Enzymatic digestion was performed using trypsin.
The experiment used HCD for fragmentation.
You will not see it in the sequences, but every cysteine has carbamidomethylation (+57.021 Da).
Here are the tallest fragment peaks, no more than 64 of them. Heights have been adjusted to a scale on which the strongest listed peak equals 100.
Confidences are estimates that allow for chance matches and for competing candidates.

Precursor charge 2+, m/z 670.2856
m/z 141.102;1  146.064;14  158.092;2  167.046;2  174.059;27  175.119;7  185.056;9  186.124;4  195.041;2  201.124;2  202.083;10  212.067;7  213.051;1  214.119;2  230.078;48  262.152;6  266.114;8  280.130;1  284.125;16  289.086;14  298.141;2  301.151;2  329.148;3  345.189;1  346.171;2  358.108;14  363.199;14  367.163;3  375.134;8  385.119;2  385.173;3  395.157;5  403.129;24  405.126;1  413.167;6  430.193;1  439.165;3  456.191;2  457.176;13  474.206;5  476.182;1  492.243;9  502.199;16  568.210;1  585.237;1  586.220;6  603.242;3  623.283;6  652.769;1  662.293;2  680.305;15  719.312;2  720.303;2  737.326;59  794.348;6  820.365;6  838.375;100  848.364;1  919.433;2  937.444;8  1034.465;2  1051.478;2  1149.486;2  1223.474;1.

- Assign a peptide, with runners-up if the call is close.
  (+42.01)-MDNVTGGMETSR
Conf.: confident

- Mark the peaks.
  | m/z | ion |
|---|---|
| 175.119 | y1 |
| 262.152 | y2 |
| 363.199 | y3 |
| 492.243 | y4 |
| 623.283 | y5 |
| 680.305 | y6 |
| 737.326 | y7 |
| 838.375 | y8 |
| 937.444 | y9 |
| 1051.478 | y10 |
| 174.059 | b1 |
| 289.086 | b2 |
| 403.129 | b3 |
| 502.199 | b4 |
| 603.242 | b5 |
| 158.092 | y1-NH3 |
| 345.189 | y3-H2O |
| 346.171 | y3-NH3 |
| 662.293 | y6-H2O |
| 719.312 | y7-H2O |
| 720.303 | y7-NH3 |
| 820.365 | y8-H2O |
| 919.433 | y9-H2O |
| 1034.465 | y10-NH3 |
| 1149.486 | y11-NH3 |
| 385.119 | b3-H2O |
| 585.237 | b5-H2O |
| 586.220 | b5-NH3 |
| 146.064 | a1 |
| 375.134 | a3 |
| 474.206 | a4 |
| 186.124 | int(NV-CO) |
| 201.124 | int(VT) |
| 202.083 | int(DN-CO) |
| 214.119 | int(NV) |
| 230.078 | int(DN) |
| 329.148 | int(DNV) |
| 430.193 | int(DNVT) |

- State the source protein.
  Collectin-12 (COLEC12, Q5KU26), residues 65 to 76.

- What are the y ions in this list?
  y1, y2, y3, y4, y5, y6, y7, y8, y9 and y10.